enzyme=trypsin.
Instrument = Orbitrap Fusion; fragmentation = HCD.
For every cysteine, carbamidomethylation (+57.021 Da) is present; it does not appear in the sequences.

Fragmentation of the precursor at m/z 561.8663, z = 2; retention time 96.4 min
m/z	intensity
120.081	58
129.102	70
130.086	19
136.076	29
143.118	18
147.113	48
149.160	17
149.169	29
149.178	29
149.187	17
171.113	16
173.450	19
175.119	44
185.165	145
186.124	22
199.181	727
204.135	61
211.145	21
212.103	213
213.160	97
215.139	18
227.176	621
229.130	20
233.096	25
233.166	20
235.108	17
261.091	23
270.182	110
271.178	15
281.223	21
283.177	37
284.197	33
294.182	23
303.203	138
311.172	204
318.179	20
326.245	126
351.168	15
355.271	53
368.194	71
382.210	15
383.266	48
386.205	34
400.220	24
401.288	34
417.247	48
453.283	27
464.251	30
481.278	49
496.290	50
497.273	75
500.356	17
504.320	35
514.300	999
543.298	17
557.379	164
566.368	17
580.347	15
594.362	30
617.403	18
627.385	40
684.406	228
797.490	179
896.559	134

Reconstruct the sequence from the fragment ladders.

Precursor: m/z 561.8663; charge: 2+; neutral mass: 1121.718 Da.

y series, read from the C-terminus, beginning at water plus a proton (19.018):
y1 147.113: +128.095 = K
y2 204.135: +57.022 = G
y3 303.203: +99.068 = V
y4 417.247: +114.044 = N
y5 514.300: +97.053 = P
y6 627.385: +113.085 = L/I
y7 684.406: +57.021 = G
y8 797.490: +113.084 = L/I
y9 896.559: +99.069 = V
Spacing between the final y ion and MH+: 226.17 = tentatively L/I + L/I

b ladder as read from the N-terminus, with a proton (1.007) as the base:
b2 227.176: +226.169 = tentatively L/I + L/I
b3 326.245: +99.069 = V

So far the sequence reads {226.169}VLGLPNVGK, with masses in place of the unread parts. L stands for leucine or isoleucine, which have the same mass.

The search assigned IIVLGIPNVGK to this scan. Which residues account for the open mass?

The gap of 226.169 is II, calculated 226.168.
Whole peptide: calculated 1121.717 Da, measured 1121.718.

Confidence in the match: firm
Assignments: y1-H2O = 129.10, y1-NH3 = 130.09, int LG-CO = 143.12, y1 = 147.11, int LG = 171.11, int IV-CO = 185.17, y2-H2O = 186.12, a2 = 199.18, y2 = 204.14, int IP = 211.15, int PN = 212.10, int IV = 213.16, b2 = 227.18, int VLG = 270.18, int LGI = 284.20, y3 = 303.20, int PNV = 311.17, b3 = 326.25, int PNVG = 368.19, int GIPN = 382.21, int IVLG = 383.27, y4-NH3 = 400.22, y4 = 417.25, y5-NH3 = 497.27, y5 = 514.30, y6 = 627.39, y7 = 684.41, y8 = 797.49, y9 = 896.56